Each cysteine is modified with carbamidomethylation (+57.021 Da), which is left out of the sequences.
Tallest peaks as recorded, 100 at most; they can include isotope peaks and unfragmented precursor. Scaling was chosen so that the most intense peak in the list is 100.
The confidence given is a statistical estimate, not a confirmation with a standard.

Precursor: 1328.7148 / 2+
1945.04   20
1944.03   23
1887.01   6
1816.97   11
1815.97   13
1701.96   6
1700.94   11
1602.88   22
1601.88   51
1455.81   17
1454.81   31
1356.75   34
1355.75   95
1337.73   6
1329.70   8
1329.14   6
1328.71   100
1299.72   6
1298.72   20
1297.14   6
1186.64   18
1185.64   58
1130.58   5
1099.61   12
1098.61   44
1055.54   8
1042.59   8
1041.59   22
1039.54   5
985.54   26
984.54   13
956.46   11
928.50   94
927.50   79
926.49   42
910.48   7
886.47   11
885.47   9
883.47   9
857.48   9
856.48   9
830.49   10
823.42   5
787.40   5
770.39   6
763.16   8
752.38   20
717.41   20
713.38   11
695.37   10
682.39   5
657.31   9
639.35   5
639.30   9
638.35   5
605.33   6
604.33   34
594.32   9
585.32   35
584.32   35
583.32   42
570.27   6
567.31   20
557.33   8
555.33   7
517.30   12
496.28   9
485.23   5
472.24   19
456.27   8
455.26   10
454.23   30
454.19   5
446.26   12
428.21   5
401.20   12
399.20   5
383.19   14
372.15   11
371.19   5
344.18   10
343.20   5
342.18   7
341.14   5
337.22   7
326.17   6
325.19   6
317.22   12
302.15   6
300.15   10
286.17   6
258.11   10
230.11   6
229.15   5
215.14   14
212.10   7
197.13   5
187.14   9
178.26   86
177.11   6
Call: TLADALQGADVFVGLSGPNLLSAEGLK
Conf.: confident, 99%
Modified residues: none
Explained intensity: 59%
Backbone bonds with an ion: 22 of 26
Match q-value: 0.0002
Neutral mass: 2655.415 Da
Order taken from the database: T1-L2, P18-N19, G25-K27
Fragment ions: {"317.22": "y3+", "446.26": "y4+", "517.30": "y5+", "604.33": "y6+", "717.41": "y7+", "830.49": "y8+", "1041.59": "y10+", "1098.61": "y11+", "1185.64": "y12+", "1298.72": "y13+", "1355.75": "y14+", "1454.81": "y15+", "1601.88": "y16+", "1700.94": "y17+", "1815.97": "y18+", "1887.01": "y19+", "1944.03": "y20+", "215.14": "b2+", "286.17": "b3+", "401.20": "b4+", "472.24": "b5+", "585.32": "b6+", "713.38": "b7+", "956.46": "b10+", "1055.54": "b11+", "1337.73": "y14-H2O+", "197.13": "b2-H2O+", "383.19": "b4-H2O+", "454.23": "b5-H2O+", "567.31": "b6-H2O+", "695.37": "b7-H2O+", "823.42": "b9-H2O+", "187.14": "a2+", "557.33": "a6+", "1328.71": "p++", "212.10": "internal PN", "258.11": "internal ADA", "300.15": "internal LAD", "325.19": "internal PNL", "371.19": "internal LADA", "372.15": "internal QGAD", "428.21": "internal DALQ", "605.33": "y6+ M+1", "1042.59": "y10+ M+1", "1099.61": "y11+ M+1", "1186.64": "y12+ M+1", "1299.72": "y13+ M+1", "1356.75": "y14+ M+1", "1455.81": "y15+ M+1", "1602.88": "y16+ M+1", "1701.96": "y17+ M+1", "1816.97": "y18+ M+1", "1945.04": "y20+ M+1"}

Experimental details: Enzyme: trypsin. Setup: Orbitrap Fusion Lumos, HCD.